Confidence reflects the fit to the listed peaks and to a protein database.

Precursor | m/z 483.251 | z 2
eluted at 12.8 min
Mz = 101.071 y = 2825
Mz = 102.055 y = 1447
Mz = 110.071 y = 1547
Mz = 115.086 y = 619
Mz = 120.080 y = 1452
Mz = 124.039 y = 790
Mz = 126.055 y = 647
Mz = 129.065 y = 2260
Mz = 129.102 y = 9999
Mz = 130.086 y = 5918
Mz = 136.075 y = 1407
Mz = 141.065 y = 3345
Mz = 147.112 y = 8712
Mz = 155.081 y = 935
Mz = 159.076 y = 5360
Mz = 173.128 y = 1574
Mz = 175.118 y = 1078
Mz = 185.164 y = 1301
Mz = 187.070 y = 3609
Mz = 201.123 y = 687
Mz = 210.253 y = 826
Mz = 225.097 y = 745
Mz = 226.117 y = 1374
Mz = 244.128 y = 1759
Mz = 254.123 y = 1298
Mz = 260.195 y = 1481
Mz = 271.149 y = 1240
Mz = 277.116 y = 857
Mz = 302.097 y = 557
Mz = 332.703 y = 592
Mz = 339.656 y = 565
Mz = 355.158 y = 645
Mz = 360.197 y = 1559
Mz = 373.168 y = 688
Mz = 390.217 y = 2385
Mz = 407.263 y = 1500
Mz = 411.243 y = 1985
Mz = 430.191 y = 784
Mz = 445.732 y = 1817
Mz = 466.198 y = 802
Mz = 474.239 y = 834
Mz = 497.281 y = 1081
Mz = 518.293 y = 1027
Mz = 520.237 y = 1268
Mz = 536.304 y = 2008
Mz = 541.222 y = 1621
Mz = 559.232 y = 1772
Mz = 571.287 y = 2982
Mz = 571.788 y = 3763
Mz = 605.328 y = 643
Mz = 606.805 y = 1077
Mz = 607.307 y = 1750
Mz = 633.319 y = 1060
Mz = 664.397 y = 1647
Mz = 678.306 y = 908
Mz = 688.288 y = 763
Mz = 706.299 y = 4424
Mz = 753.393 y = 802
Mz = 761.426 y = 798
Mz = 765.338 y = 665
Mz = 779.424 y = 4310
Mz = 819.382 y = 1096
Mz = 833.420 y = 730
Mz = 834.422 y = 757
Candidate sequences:
1. GEDKEFIK, near certain, 99%
PTMs: none
Calculated mass: 964.4866 Da
Bond coverage: 6 of 7
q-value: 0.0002
Protein: Multifunctional fusion protein (LOC116293545, A0A6P8HW32)
Measured neutral mass: 964.487 Da
Specificity: one end was not made by the enzyme
Order taken from the database: G1-E2
Labelled peaks: 147.112: y1 | 260.195: y2 | 407.263: y3 | 536.304: y4 | 664.397: y5 | 332.703: y5^2 | 779.424: y6 | 390.217: y6^2 | 187.070: b2 | 302.097: b3 | 430.191: b4 | 559.232: b5 | 706.299: b6 | 819.382: b7 | 129.102: y1-18 | 130.086: y1-17 | 518.293: y4-18 | 445.732: y7-18^2 | 541.222: b5-18 | 688.288: b6-18 | 159.076: a2 | 678.306: a6 | 474.239: precursor-18^2 | 244.128: int. DK | 277.116: int. EF | 355.158: int. EDK-18 | 373.168: int. EDK | 520.237: int. DKEF | 102.055: imm E | 120.080: imm F

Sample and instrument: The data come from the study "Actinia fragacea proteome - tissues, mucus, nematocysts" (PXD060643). The sample under study is from Actinia fragacea. Proteome survey of the sea anemone Actinia fragacea, comparing the venomous nematocyst extract with four tissues (acrorhagi, tentacles, mesenteric filaments, column) and mucus secretion. Nematocysts were isolated from pooled tentacles of specimen batches, and tissues and mucus were dissected from three specimens, to catalogue toxins, antimicrobial peptides and other bioactive proteins. Digestion of the proteins employed trypsin. Spectrometer: Q Exactive HF.